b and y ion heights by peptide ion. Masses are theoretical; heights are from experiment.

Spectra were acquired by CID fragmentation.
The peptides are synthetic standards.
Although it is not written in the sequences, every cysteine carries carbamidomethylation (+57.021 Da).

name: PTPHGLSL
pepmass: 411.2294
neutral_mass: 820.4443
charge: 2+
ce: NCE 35
m/z (Th)	Rel. Int.	label
132.102	13	y1
199.108	32	b2
217.113	2	b4 2+
219.134	91	y2
245.624	3	b5 2+
296.160	3	b3
302.166	32	b6 2+
332.218	14	y3
345.682	83	b7 2+
389.239	32	y4
433.219	44	b4
490.241	7	b5
526.298	4	y5
603.325	76	b6
623.351	100	y6
690.357	17	b7
724.399	11	y7
$$$$

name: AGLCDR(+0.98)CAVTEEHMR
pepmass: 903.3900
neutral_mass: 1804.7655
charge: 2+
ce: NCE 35
m/z (Th)	Rel. Int.	label
306.159	7	y2
402.181	4	b4
417.665	1	b7 2+
443.218	26	y3
502.718	3	b9 2+
517.208	29	b5
566.747	2	y9 2+
572.261	31	y4
645.290	4	y10 2+
674.293	1	b6
701.304	29	y5
702.803	7	y11 2+
750.814	4	b13 2+
782.819	22	y12 2+
802.351	100	y6
816.334	4	b14 2+
834.323	3	b7
839.361	15	y13 2+
867.871	7	y14 2+
972.457	25	y8
1004.429	8	b9
1105.476	2	b10
1132.487	80	y9
1234.519	6	b11
1289.573	22	y10
1363.562	4	b12
1404.599	5	y11
1500.621	8	b13
1631.661	3	b14
$$$$

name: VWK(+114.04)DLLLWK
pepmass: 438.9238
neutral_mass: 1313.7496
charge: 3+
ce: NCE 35
m/z (Th)	Rel. Int.	label
147.113	7	y1
223.642	7	y3 2+
264.650	5	b3 2+
280.184	22	y4 2+
286.155	28	b2
322.164	13	b4 2+
333.192	30	y2
336.726	9	y5 2+
378.706	49	b5 2+
446.276	100	y3
491.790	12	b7 2+
515.308	60	y7 2+
528.293	4	b3
559.360	71	y4
584.829	9	b8 2+
608.348	37	y8 2+
643.320	11	b4
672.444	7	y5
756.404	16	b5
787.471	4	y6
869.488	6	b6
$$$$

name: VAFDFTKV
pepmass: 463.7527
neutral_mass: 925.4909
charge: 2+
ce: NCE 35
m/z (Th)	Rel. Int.	label
171.113	26	b2
246.181	5	y2
318.181	5	b3
347.229	9	y3
378.700	17	y6 2+
405.213	37	b7 2+
414.219	6	y7 2+
433.208	7	b4
494.297	11	y4
580.277	4	b5
609.324	19	y5
681.324	10	b6
756.393	100	y6
809.419	27	b7
827.430	13	y7
$$$$

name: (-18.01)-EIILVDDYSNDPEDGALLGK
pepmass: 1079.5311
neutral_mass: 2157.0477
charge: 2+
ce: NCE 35
m/z (Th)	Rel. Int.	label
317.218	7	y3
338.207	8	b3
430.302	25	y4
451.292	30	b4
501.340	4	y5
550.360	54	b5
558.361	10	y6
608.296	5	y12 2+
665.387	6	b6
673.388	16	y7
689.828	1	y13 2+
747.341	2	y14 2+
780.414	23	b7
802.430	3	y8
804.855	4	y15 2+
854.389	23	y16 2+
899.483	100	y9
910.931	82	y17 2+
943.477	44	b8
967.473	32	y18 2+
1014.510	67	y10
1024.015	2	y19 2+
1030.509	20	b9
1128.553	33	y11
1144.552	5	b10
1215.585	76	y12
1259.579	40	b11
1356.632	2	b12
1378.649	15	y13
1485.674	5	b13
1493.675	15	y14
1600.701	6	b14
1608.702	51	y15
1657.723	5	b15
1707.771	7	y16
1728.760	23	b16
1841.844	22	b17
1954.928	26	b18
$$$$

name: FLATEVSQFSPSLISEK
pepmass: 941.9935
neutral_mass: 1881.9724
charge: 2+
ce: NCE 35
m/z (Th)	Rel. Int.	label
332.197	1	b3
363.187	24	y3
433.245	2	b4
476.271	11	y4
562.287	6	b5
589.356	4	y5
661.356	14	b6
676.388	4	y6
748.388	5	b7
773.440	85	y7
776.399	7	y14 2+
811.917	5	y15 2+
860.472	100	y8
876.446	19	b8
1007.541	76	y9
1023.515	31	b9
1110.547	27	b10
1135.599	22	y10
1222.631	79	y11
1294.631	2	b12
1321.700	27	y12
1407.715	7	b13
1450.742	7	y13
1520.800	25	b14
1551.790	4	y14
1607.832	2	b15
1622.827	2	y15
1736.874	2	b16
$$$$

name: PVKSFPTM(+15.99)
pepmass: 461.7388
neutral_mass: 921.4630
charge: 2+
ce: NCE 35
m/z (Th)	Rel. Int.	label
166.053	48	y1
197.128	26	b2
267.101	17	y2
325.223	17	b3
328.692	3	b6 2+
363.678	3	y6 2+
364.154	91	y3
379.216	18	b7 2+
412.255	16	b4
413.212	6	y7 2+
511.222	14	y4
559.324	38	b5
598.254	9	y5
656.377	9	b6
726.349	100	y6
757.424	60	b7
825.417	21	y7
$$$$

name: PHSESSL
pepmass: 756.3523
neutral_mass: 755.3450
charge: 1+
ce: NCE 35
m/z (Th)	Rel. Int.	label
235.119	73	b2
306.166	15	y3
322.151	15	b3
451.194	66	b4
522.241	27	y5
538.226	67	b5
625.258	100	b6
659.299	51	y6
$$$$